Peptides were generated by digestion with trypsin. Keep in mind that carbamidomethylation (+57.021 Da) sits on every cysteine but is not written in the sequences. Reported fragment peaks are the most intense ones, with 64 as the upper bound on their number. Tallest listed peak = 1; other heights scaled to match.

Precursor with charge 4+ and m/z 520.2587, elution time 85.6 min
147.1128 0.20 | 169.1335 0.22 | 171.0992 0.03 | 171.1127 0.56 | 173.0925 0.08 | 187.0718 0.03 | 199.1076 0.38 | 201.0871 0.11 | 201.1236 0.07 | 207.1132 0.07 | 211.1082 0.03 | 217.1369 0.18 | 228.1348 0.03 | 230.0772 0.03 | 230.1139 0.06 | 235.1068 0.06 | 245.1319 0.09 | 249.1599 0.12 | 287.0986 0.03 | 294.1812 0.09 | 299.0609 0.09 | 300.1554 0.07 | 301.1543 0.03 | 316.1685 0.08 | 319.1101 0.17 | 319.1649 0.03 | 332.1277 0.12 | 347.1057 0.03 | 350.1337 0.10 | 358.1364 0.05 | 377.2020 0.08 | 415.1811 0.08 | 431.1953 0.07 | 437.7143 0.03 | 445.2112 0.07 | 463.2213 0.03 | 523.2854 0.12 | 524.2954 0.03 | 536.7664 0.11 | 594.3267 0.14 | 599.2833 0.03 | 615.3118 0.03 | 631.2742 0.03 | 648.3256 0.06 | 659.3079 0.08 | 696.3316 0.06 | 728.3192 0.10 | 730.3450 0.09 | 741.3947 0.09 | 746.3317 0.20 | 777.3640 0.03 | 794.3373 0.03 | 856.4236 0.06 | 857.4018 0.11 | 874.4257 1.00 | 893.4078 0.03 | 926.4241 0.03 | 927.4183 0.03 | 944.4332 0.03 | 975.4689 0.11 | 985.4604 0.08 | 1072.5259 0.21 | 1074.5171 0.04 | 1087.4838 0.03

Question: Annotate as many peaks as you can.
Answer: 147.1128 -> y1, 377.2020 -> y3, 648.3256 -> y5, 874.4257 -> y7, 437.7143 -> y7++, 975.4689 -> y8, 1072.5259 -> y9, 536.7664 -> y9++, 245.1319 -> b2, 316.1685 -> b3, 445.2112 -> b4, 659.3079 -> b6, 730.3450 -> b7, 893.4078 -> b8, 856.4236 -> y7-H2O, 857.4018 -> y7-NH3, 217.1369 -> a2, 300.1554 -> int. AEV, 332.1277 -> int. MAE, 350.1337 -> int. DAY, 415.1811 -> int. AEVD, 431.1953 -> int. MAEV, 463.2213 -> int. DAYI, 696.3316 -> int. PTPERD, 728.3192 -> int. PERDTE

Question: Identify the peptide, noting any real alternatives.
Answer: LMAEVDAYIPTPERDTEK
Probability: 0.99

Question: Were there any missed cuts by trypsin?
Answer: The peptide has 1, after R14.